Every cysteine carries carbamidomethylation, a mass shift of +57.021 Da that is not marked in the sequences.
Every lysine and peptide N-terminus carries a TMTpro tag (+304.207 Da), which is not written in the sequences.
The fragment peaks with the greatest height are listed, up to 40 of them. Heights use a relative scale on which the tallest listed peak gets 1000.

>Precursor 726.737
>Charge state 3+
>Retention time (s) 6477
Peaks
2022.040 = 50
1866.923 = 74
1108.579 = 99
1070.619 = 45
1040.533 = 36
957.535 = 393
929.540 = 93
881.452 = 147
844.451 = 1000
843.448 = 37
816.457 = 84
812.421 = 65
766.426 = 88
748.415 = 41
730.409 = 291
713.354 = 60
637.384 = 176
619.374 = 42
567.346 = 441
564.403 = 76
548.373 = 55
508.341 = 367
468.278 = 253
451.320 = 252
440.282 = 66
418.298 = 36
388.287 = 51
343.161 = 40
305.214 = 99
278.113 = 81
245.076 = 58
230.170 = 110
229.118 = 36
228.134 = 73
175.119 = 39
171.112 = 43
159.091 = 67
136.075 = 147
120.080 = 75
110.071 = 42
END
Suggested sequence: YVYNIIGGLDEEGK
Match confidence: 0.99
Could also be: -
PTMs: only the fixed ones | Calculated mass: 2177.1865 Da | Bond coverage: 11 of 13 | Measured neutral mass: 2177.189 Da | Termini: one end was not made by the enzyme
Annotated peaks:
mz,ion
451.32,y1
508.34,y2
637.38,y3
766.43,y4
881.45,y5
1108.58,y8
468.28,b1
567.35,b2
730.41,b3
844.45,b4
957.54,b5
1070.62,b6
619.37,y3-H2O
748.42,y4-H2O
440.28,a1
816.46,a4
929.54,a5
171.11,int IG
228.13,int NI
229.12,int LD
245.08,int DE
278.11,int YN
343.16,int GGLD
136.08,immonium Y
305.21,intact tag

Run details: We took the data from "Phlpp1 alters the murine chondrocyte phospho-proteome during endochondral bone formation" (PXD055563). Source species: Mus musculus. Conditions of this sample: material: chondrocytes; extract: total protein (unenriched); fraction: 08. Proteolysis was carried out with trypsin. Instrument | Orbitrap Fusion Lumos.